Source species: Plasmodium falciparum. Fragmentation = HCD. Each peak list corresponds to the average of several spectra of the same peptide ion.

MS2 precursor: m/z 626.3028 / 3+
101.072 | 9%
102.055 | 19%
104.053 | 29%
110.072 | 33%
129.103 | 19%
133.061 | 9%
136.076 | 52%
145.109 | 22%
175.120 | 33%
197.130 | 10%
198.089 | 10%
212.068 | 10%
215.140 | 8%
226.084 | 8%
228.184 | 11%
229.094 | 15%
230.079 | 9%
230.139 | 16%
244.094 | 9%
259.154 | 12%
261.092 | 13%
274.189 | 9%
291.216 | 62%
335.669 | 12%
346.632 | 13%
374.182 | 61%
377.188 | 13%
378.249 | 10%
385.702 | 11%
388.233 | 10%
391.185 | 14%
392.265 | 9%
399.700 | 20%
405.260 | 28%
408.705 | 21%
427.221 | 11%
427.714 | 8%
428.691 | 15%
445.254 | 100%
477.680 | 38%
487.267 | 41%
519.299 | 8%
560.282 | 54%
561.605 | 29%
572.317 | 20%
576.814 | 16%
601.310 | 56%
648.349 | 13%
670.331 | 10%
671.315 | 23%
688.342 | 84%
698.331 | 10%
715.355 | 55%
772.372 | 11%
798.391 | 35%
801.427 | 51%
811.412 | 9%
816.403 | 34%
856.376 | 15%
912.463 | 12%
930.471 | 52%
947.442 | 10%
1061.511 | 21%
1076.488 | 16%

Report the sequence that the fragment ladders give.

The precursor ion at m/z 626.3028 carries charge 3+, so its neutral mass is 1875.887 Da.

y-ion ladder, read starting at the C-terminus, from H2O plus a proton (19.018):
y1 175.120: +156.102 = R
y2 274.189: +99.069 = V
y3 388.233: +114.044 = N
y4 445.254: +57.021 = G
y5 560.282: +115.028 = D
y6 688.342: +128.060 = Q
y7 801.427: +113.085 = L/I
y8 930.471: +129.044 = E
y9 1061.511: +131.040 = M
Difference between MH+ and the last y ion: 815.38 = a gap of unknown composition

Take a proton (1.007) as the start and read the b series from the N-terminus:
b1 259.154: +258.147 = N with the terminal +144.10
b2 374.182: +115.028 = D
b3 487.267: +113.085 = L/I
b4 601.310: +114.043 = N
b5 715.355: +114.045 = N
b6 816.403: +101.048 = T
b7 947.442: +131.039 = M
b8 1076.488: +129.046 = E

Match: [+144.1021]-NDINNTMEIQDGNVR, calculated mass 1875.887 Da. Caveat: nothing in these steps tells L from I.

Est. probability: 99%
Explained peaks: 101.072 [imm. Q]; 102.055 [imm. E]; 104.053 [imm. M]; 145.109 [intact tag]; 175.120 [y1]; 229.094 [internal NN]; 244.094 [internal QD]; 259.154 [b1]; 261.092 [internal ME]; 274.189 [y2]; 335.669 [y6-H2O^2+]; 374.182 [b2]; 388.233 [y3]; 445.254 [y4]; 487.267 [b3]; 560.282 [y5]; 601.310 [b4]; 670.331 [y6-H2O]; 671.315 [y6-NH3]; 688.342 [y6]; 698.331 [b5-NH3]; 715.355 [b5]; 798.391 [b6-H2O]; 801.427 [y7]; 816.403 [b6]; 912.463 [y8-H2O]; 930.471 [y8]; 947.442 [b7]; 1061.511 [y9]; 1076.488 [b8]